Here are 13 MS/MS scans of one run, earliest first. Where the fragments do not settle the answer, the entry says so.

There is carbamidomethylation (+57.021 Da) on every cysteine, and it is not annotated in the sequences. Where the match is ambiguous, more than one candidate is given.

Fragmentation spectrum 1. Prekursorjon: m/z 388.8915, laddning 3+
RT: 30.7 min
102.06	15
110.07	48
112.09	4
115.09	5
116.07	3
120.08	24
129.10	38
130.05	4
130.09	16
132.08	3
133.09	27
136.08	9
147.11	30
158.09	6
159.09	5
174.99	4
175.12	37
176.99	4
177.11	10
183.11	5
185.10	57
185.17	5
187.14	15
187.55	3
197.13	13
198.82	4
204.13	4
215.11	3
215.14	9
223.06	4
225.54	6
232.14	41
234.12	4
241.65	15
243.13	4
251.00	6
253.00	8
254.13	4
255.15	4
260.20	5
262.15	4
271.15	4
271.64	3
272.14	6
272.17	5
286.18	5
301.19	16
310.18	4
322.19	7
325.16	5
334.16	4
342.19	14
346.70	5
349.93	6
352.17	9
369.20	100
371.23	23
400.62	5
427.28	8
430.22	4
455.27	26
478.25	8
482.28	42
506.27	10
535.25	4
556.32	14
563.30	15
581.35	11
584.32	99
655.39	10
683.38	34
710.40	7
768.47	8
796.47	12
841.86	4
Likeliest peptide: NRALEVIHGR (confidence 99%)
Modified residues: none
Formula: C49H85N19O14
Fragment ions:
mz,ion
175.12,y1
232.14,y2
369.20,y3
185.10,y3++
482.28,y4
241.65,y4++
581.35,y5
710.40,y6
271.15,b2
342.19,b3
455.27,b4
584.32,b5
683.38,b6
796.47,b7
158.09,y1-NH3
215.11,y2-NH3
352.17,y3-NH3
346.70,y6-H2O++
254.13,b2-NH3
325.16,b3-NH3
427.28,a4
556.32,a5
655.39,a6
768.47,a7
215.14,internal LE-CO
243.13,internal LE
102.06,imm(E)
110.07,imm(H)
112.09,imm(R-NH3)

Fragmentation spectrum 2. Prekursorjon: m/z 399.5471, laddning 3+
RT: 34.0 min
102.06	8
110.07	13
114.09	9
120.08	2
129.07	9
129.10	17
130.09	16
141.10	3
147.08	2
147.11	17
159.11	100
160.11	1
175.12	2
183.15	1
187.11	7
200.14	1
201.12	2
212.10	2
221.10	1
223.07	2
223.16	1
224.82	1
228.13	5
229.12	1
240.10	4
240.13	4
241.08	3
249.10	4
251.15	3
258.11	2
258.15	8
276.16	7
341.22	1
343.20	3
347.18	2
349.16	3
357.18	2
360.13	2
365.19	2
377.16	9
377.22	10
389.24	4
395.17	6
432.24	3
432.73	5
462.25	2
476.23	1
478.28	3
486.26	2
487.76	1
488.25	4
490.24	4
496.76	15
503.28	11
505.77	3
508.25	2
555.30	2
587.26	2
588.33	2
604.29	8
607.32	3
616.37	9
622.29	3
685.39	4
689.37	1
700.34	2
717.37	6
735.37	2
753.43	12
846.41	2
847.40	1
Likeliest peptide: SVEQHLNLEK (confidence 99%)
Modified residues: none
Formula: C51H85N15O18
Fragment ions:
mz,ion
147.11,y1
276.16,y2
389.24,y3
503.28,y4
616.37,y5
753.43,y6
377.22,y6++
505.77,y8++
555.30,y9++
187.11,b2
129.10,y1-H2O
130.09,y1-NH3
258.15,y2-H2O
486.26,y4-NH3
432.24,y7-H2O++
432.73,y7-NH3++
496.76,y8-H2O++
159.11,a2
200.14,internal LN-CO
201.12,internal VE-CO
223.16,internal HL-CO
228.13,internal LN
229.12,internal VE
240.10,internal EQ-H2O
251.15,internal HL
258.11,internal EQ
341.22,internal LNL
357.18,internal VEQ
365.19,internal HLN
377.16,internal EQH-H2O
395.17,internal EQH
478.28,internal HLNL
508.25,internal EQHL
102.06,imm(E)
110.07,imm(H)

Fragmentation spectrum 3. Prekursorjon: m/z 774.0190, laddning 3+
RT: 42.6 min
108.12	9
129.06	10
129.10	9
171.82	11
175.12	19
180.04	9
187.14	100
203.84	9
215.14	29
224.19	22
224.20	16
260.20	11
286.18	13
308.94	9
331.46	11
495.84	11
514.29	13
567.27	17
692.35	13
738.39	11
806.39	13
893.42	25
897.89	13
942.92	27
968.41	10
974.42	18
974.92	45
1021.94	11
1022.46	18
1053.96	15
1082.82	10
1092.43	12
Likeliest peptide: TIASPGHGIM(+15.99)AMDESNATCGKR (confidence 45%) or TIASPGHGIMAM(+15.99)DESNATCGKR (confidence 45%)
The doubt is over which residue is modified.
Fragment ions (top candidate):
mz,ion
175.12,y1
692.35,y6
806.39,y7
893.42,y8
1022.46,y9
974.42,y18++
215.14,b2
286.18,b3
187.14,a2

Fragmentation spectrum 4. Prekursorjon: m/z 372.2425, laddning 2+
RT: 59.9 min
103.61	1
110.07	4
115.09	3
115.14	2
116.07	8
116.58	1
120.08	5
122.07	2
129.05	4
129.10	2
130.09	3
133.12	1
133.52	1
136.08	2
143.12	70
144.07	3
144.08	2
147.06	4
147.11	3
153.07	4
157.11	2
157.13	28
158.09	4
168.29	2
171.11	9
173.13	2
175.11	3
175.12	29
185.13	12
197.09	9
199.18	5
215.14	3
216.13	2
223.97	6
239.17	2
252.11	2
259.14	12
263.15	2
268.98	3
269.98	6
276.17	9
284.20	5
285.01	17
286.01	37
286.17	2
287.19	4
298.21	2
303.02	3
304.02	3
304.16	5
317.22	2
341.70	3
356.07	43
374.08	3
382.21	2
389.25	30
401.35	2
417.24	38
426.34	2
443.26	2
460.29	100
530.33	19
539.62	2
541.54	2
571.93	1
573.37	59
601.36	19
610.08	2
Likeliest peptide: GLIALTR (confidence 98%)
Modified residues: none
Formula: C33H62N10O9
Fragment ions:
mz,ion
175.12,y1
276.17,y2
389.25,y3
460.29,y4
573.37,y5
287.19,y5++
171.11,b2
284.20,b3
157.11,y1-H2O
158.09,y1-NH3
259.14,y2-NH3
443.26,y4-NH3
143.12,a2
157.13,internal IA-CO
185.13,internal IA
215.14,internal LT
286.17,internal ALT
298.21,internal LIA

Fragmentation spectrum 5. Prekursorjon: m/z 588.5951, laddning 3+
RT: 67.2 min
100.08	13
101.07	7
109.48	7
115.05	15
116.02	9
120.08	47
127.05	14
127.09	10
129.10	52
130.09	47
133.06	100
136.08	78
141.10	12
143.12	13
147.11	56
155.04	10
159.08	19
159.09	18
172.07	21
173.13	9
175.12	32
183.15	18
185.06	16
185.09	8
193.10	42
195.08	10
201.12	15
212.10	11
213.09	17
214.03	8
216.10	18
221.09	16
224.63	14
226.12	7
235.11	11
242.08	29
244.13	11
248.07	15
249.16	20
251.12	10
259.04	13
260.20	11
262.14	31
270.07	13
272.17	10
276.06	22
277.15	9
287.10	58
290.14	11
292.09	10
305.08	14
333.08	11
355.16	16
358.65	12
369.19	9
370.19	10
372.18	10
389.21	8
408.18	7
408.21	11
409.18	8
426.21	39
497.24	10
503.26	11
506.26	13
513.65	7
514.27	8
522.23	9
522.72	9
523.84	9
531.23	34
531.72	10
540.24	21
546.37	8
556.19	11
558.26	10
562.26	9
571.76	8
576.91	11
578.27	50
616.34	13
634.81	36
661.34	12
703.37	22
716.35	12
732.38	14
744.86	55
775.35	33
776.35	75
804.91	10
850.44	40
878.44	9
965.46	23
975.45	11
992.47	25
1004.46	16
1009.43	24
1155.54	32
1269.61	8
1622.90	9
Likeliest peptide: DCGYIYNDRTPFDK (confidence 99%)
Modified residues: only the fixed ones
Formula: C77H110N20O26S
Fragment ions:
mz,ion
147.11,y1
262.14,y2
506.26,y4
878.44,y7
992.47,y8
1155.54,y9
578.27,y9++
634.81,y10++
716.35,y11++
744.86,y12++
276.06,b2
333.08,b3
129.10,y1-H2O
130.09,y1-NH3
244.13,y2-H2O
975.45,y8-NH3
248.07,a2
120.08,imm(F)
136.08,imm(Y)

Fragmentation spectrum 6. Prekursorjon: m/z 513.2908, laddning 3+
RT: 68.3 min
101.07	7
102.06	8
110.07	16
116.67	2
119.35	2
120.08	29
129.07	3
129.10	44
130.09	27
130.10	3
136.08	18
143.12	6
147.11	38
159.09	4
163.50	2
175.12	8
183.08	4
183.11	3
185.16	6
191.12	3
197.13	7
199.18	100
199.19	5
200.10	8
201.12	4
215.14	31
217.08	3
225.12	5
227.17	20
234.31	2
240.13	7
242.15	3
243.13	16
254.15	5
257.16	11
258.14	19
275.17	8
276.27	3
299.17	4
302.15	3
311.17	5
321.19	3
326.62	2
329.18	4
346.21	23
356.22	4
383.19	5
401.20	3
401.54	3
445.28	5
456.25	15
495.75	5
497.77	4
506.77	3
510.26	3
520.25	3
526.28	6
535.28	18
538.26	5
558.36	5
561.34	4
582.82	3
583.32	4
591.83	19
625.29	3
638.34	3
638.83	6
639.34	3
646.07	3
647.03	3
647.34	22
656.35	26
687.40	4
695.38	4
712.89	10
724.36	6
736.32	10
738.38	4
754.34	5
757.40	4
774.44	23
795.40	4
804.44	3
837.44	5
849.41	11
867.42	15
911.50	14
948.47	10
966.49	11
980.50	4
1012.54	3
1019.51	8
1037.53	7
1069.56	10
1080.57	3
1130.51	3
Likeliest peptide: IIELGTHSELVAQK (confidence 99%)
Modified residues: none
Formula: C68H116N18O22
Fragment ions:
mz,ion
147.11,y1
275.17,y2
346.21,y3
445.28,y4
558.36,y5
687.40,y6
774.44,y7
911.50,y8
456.25,y8++
1012.54,y9
506.77,y9++
1069.56,y10
535.28,y10++
591.83,y11++
656.35,y12++
712.89,y13++
227.17,b2
356.22,b3
980.50,b9
129.10,y1-H2O
130.09,y1-NH3
257.16,y2-H2O
258.14,y2-NH3
329.18,y3-NH3
757.40,y7-NH3
497.77,y9-H2O++
526.28,y10-H2O++
582.82,y11-H2O++
583.32,y11-NH3++
647.34,y12-H2O++
199.18,a2
200.10,internal AQ
215.14,internal IE-CO
217.08,internal SE
225.12,internal IE-H2O
243.13,internal IE
299.17,internal VAQ
401.20,internal ELGT
101.07,imm(Q)
102.06,imm(E)
110.07,imm(H)

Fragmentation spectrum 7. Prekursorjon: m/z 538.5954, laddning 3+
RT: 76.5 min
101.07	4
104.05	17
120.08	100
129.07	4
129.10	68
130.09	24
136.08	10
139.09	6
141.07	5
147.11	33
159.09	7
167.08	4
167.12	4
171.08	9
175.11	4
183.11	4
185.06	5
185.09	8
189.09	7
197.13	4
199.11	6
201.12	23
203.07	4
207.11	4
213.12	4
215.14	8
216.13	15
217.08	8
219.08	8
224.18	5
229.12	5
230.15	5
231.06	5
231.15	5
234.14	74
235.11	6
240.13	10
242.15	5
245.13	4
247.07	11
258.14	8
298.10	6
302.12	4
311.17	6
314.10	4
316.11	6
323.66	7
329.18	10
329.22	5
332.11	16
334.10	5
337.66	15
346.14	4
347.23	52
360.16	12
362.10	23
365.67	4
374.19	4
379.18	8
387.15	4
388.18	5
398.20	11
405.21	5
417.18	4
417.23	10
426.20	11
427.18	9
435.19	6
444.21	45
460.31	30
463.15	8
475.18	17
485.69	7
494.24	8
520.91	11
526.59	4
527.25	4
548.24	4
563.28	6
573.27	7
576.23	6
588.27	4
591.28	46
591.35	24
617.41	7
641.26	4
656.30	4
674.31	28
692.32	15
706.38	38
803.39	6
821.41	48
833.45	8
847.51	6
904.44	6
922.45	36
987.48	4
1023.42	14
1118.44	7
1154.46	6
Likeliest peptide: KEADFTTDDMILSK (confidence 99%)
Modified residues: none
Formula: C69H112N16O26S
Fragment ions:
mz,ion
147.11,y1
234.14,y2
347.23,y3
460.31,y4
591.35,y5
706.38,y6
821.41,y7
922.45,y8
258.14,b2
329.18,b3
444.21,b4
591.28,b5
692.32,b6
1023.42,b9
1154.46,b10
129.10,y1-H2O
130.09,y1-NH3
216.13,y2-H2O
329.22,y3-H2O
803.39,y7-H2O
904.44,y8-H2O
240.13,b2-H2O
311.17,b3-H2O
426.20,b4-H2O
427.18,b4-NH3
573.27,b5-H2O
674.31,b6-H2O
337.66,b6-H2O++
388.18,b7-H2O++
230.15,a2
563.28,a5
183.11,internal LS-H2O
189.09,internal TD-CO
201.12,internal LS
203.07,internal DD-CO
217.08,internal TD
219.08,internal DM-CO
231.06,internal DD
245.13,internal MI
247.07,internal DM
298.10,internal EAD-H2O
314.10,internal TDD-H2O
316.11,internal EAD
332.11,internal TDD
360.16,internal DMI
362.10,internal DDM
435.19,internal ADFT
463.15,internal TDDM
475.18,internal DDMI
104.05,imm(M)
120.08,imm(F)

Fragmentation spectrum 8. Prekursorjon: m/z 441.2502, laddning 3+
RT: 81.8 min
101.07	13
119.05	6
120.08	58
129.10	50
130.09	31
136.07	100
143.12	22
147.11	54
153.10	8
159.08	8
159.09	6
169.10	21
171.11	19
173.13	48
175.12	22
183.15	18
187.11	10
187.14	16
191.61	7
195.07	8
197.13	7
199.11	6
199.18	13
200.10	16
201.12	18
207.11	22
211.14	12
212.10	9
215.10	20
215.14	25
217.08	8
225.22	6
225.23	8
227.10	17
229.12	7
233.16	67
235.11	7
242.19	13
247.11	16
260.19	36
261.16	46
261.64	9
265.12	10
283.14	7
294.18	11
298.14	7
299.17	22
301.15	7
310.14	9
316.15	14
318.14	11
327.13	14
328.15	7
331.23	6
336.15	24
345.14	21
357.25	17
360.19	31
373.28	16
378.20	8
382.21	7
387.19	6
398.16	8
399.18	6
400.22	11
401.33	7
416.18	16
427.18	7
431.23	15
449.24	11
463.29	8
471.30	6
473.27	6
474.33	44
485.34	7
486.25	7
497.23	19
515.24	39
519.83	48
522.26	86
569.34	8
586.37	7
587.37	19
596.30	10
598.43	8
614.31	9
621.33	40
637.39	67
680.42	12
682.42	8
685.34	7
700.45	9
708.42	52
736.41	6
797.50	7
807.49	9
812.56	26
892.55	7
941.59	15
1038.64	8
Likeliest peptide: VAQTDVAYTLIK (confidence 99%)
Modified residues: none
Formula: C60H100N14O19
Fragment ions:
mz,ion
147.11,y1
260.19,y2
373.28,y3
187.14,y3++
474.33,y4
637.39,y5
708.42,y6
807.49,y7
171.11,b2
299.17,b3
400.22,b4
515.24,b5
614.31,b6
685.34,b7
129.10,y1-H2O
130.09,y1-NH3
242.19,y2-H2O
153.10,b2-H2O
382.21,b4-H2O
497.23,b5-H2O
596.30,b6-H2O
143.12,a2
283.14,internal AQT-H2O
298.14,internal TDV-H2O
301.15,internal AQT
316.15,internal TDV
318.14,internal AYT-H2O
327.13,internal QTD-H2O
336.15,internal AYT
345.14,internal QTD
360.19,internal YTL-H2O
378.20,internal YTL
387.19,internal TDVA
416.18,internal AQTD
449.24,internal AYTL
101.07,imm(Q)
136.07,imm(Y)

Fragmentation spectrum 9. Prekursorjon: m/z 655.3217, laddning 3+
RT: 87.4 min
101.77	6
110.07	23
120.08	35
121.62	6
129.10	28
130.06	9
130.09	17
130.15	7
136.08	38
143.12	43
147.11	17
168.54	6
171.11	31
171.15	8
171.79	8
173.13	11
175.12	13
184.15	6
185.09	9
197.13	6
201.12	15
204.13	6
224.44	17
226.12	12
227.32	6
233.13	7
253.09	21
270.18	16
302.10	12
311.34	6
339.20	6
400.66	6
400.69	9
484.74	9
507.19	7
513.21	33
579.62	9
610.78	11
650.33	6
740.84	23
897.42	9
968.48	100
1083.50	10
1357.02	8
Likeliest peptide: VAVVDPYHDPPSTFTYR (confidence 90%)
Modified residues: none
Formula: C91H130N22O27
Fragment ions:
mz,ion
175.12,y1
968.48,y8
484.74,y8++
1083.50,y9
610.78,y10++
740.84,y12++
897.42,y15++
171.11,b2
270.18,b3
143.12,a2
185.09,internal PS
253.09,internal HD
513.21,internal DPYH
110.07,imm(H)
120.08,imm(F)
136.08,imm(Y)

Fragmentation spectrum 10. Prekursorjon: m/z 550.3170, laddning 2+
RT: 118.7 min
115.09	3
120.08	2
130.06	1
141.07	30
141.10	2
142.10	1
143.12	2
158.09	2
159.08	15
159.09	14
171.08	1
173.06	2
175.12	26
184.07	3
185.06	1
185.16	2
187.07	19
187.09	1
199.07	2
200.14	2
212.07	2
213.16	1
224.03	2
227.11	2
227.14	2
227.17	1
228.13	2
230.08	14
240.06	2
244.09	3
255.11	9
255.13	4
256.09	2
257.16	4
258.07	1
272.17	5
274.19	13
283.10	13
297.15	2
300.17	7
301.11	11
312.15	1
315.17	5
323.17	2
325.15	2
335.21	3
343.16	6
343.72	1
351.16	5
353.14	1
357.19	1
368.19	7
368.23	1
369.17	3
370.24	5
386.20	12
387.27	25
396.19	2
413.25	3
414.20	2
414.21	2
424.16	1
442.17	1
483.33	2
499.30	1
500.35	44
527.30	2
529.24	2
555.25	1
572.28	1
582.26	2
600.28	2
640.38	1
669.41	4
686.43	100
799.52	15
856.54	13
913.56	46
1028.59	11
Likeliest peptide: ADGGLWLLVR (confidence 99%)
Modified residues: none
Formula: C51H82N14O13
Fragment ions:
mz,ion
175.12,y1
274.19,y2
387.27,y3
500.35,y4
686.43,y5
343.72,y5++
799.52,y6
856.54,y7
913.56,y8
1028.59,y9
187.07,b2
244.09,b3
301.11,b4
414.20,b5
600.28,b6
158.09,y1-NH3
257.16,y2-NH3
370.24,y3-NH3
483.33,y4-NH3
669.41,y5-NH3
335.21,y5-NH3++
283.10,b4-H2O
396.19,b5-H2O
582.26,b6-H2O
159.08,a2
386.20,a5
572.28,a6
173.06,internal DG
185.16,internal LV-CO
213.16,internal LV
227.17,internal LL
228.13,internal GGL
230.08,internal DGG
272.17,internal LW-CO
300.17,internal LW
343.16,internal DGGL
357.19,internal GLW
413.25,internal LWL
414.21,internal GGLW
159.09,imm(W)

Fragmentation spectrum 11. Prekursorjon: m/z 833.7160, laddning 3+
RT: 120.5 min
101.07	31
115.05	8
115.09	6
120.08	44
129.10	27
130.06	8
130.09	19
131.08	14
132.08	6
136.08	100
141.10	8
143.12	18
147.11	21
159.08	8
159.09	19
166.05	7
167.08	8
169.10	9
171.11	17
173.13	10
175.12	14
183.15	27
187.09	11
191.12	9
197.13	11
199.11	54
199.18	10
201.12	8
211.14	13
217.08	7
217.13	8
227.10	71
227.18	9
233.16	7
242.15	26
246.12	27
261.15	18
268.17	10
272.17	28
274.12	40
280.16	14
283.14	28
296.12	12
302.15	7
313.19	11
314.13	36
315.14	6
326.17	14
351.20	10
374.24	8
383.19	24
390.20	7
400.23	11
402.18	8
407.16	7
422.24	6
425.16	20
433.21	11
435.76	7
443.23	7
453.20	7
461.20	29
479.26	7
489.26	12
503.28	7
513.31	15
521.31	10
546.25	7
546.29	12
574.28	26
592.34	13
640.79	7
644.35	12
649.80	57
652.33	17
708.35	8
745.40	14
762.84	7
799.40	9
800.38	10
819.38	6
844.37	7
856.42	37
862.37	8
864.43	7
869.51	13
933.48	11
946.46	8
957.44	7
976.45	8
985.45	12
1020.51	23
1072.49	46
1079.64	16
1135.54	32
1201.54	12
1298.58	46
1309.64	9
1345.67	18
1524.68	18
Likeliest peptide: SWQPTDFLPEPESEGFYDQVK (confidence 99%)
Modified residues: none
Formula: C115H159N25O38
Fragment ions:
mz,ion
147.11,y1
374.24,y3
489.26,y4
652.33,y5
799.40,y6
856.42,y7
985.45,y8
649.80,y11++
1524.68,y13
762.84,y13++
819.38,y14++
274.12,b2
402.18,b3
862.37,b7
129.10,y1-H2O
130.09,y1-NH3
640.79,y11-H2O++
844.37,b7-H2O
957.44,b8-H2O
246.12,a2
296.12,internal PTD-H2O
314.13,internal PTD
407.16,internal YDQ
453.20,internal PEPE
461.20,internal PTDF
574.28,internal PTDFL
101.07,imm(Q)
120.08,imm(F)
136.08,imm(Y)
159.09,imm(W)

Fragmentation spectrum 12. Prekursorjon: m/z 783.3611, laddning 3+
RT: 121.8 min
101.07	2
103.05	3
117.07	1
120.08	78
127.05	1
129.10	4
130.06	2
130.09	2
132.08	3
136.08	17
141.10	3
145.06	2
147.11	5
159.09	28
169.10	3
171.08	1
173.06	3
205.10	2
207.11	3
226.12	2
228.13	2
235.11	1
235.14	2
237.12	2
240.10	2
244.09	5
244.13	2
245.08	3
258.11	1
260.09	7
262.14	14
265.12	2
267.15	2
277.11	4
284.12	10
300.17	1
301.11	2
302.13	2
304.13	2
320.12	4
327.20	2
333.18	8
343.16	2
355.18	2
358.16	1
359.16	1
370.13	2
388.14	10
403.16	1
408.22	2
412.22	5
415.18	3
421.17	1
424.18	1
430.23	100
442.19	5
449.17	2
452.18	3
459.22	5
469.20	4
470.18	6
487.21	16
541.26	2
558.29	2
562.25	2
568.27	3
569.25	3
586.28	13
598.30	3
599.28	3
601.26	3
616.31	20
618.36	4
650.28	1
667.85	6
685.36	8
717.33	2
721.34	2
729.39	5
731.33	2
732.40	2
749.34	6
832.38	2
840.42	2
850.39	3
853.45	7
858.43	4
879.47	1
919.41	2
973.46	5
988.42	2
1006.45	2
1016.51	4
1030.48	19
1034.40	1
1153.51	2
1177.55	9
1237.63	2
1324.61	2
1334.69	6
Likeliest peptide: SGDQVVYTSSFFGDELWPADK (confidence 99%)
Modified residues: none
Formula: C107H150N24O36
Fragment ions:
mz,ion
147.11,y1
262.14,y2
333.18,y3
430.23,y4
616.31,y5
729.39,y6
858.43,y7
973.46,y8
1030.48,y9
1177.55,y10
1324.61,y11
145.06,b2
260.09,b3
388.14,b4
487.21,b5
586.28,b6
749.34,b7
850.39,b8
129.10,y1-H2O
130.09,y1-NH3
244.13,y2-H2O
412.22,y4-H2O
598.30,y5-H2O
599.28,y5-NH3
840.42,y7-H2O
127.05,b2-H2O
370.13,b4-H2O
469.20,b5-H2O
470.18,b5-NH3
568.27,b6-H2O
569.25,b6-NH3
731.33,b7-H2O
832.38,b8-H2O
919.41,b9-H2O
1006.45,b10-H2O
1153.51,b11-H2O
117.07,a2
459.22,a5
558.29,a6
721.34,a7
141.10,internal PA-CO
169.10,internal PA
173.06,internal GD
205.10,internal FG
207.11,internal SF-CO
228.13,internal QV
235.11,internal SF
237.12,internal YT-CO
244.09,internal DQ
245.08,internal DE
265.12,internal YT
284.12,internal PAD
300.17,internal LW
301.11,internal GDQ
320.12,internal FGD
327.20,internal QVV
343.16,internal DQV
355.18,internal WPA
358.16,internal DEL
415.18,internal GDEL
449.17,internal FGDE
101.07,imm(Q)
120.08,imm(F)
136.08,imm(Y)
159.09,imm(W)

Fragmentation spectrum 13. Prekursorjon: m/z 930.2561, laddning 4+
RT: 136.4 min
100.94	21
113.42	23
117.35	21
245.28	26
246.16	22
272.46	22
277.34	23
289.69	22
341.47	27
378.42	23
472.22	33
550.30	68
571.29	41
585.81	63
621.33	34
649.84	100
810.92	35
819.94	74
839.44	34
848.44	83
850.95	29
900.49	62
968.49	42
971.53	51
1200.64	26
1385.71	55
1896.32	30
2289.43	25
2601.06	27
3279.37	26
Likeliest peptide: LLQLNKTPEEVFDALKNQTVDLVLTAHPTQSVR (confidence 50%) or M(+15.99)NPLVSAASVIAAGLAVGLASIGPGVGQGTAAGQAVEGIAR (confidence 15%)
Another sequence also explains some of the peaks.
Fragment ions (top candidate): nothing assigned

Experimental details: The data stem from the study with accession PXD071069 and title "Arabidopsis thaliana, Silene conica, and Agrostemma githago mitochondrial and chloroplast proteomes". The sample: organism: Arabidopsis thaliana; strain: Col-0; material: purified chloroplasts from rosette leaves; time: about 9 weeks after sowing; medium: potting mix, short day (10 h light); extract: PreOmics iST lysis, S-trap tryptic digest. Digestion protease: trypsin. Run on Q Exactive HF, fragmented with HCD.